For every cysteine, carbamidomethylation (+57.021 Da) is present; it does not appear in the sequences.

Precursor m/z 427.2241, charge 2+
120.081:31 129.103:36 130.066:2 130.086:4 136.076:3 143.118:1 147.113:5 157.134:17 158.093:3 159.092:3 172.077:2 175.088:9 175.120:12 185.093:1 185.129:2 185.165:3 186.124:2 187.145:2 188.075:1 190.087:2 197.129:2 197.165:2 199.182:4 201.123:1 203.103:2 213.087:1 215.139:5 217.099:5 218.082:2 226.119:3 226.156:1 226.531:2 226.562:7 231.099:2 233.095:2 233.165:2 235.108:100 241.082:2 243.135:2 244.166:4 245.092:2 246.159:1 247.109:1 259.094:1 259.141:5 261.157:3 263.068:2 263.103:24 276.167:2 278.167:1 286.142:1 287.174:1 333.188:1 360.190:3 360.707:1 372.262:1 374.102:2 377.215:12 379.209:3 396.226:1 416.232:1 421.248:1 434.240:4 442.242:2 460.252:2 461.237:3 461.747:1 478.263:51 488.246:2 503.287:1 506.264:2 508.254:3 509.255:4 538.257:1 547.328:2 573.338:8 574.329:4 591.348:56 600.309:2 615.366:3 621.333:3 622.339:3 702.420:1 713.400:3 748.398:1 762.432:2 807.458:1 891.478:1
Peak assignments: 175.120 -> y1 +R, 276.167 -> y2 +T, 377.215 -> y3 +T, 478.263 -> y4 +T, 591.348 -> y5 +L, 263.103 -> b2 +DF, 158.093 -> y1-NH3, 259.141 -> y2-NH3, 360.190 -> y3-NH3, 460.252 -> y4-H2O, 461.237 -> y4-NH3, 573.338 -> y5-H2O, 287.174 -> y5-H2O²⁺, 360.707 -> y6-H2O²⁺, 245.092 -> b2-H2O, 235.108 -> a2, 185.093 -> int TT-H2O, 187.145 -> int LT-CO, 197.129 -> int LT-H2O, 203.103 -> int TT, 215.139 -> int LT, 120.081 -> F immonium
Best match: DFLTTTR, 99%
Modifications: none
Molecular formula: C37H60N10O13
Theoretical neutral mass: 852.4341 Da
Share of listed intensity explained: 62%
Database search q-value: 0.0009
From protein: Esterase/lipase (Ferpe_1187, H9UCN7)
Protein positions: 65-71
Species: Fervidobacterium pennivorans
Stretches of unproven order: D1-F2

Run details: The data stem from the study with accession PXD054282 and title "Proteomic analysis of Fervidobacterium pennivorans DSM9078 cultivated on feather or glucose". Organism(s): Fervidobacterium pennivorans DSM 9078. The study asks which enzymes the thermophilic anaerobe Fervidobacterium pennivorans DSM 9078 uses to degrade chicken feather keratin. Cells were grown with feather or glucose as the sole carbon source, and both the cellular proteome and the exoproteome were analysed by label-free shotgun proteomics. The protein sample was treated with trypsin for digestion. Acquisition instrument: Orbitrap Exploris 480.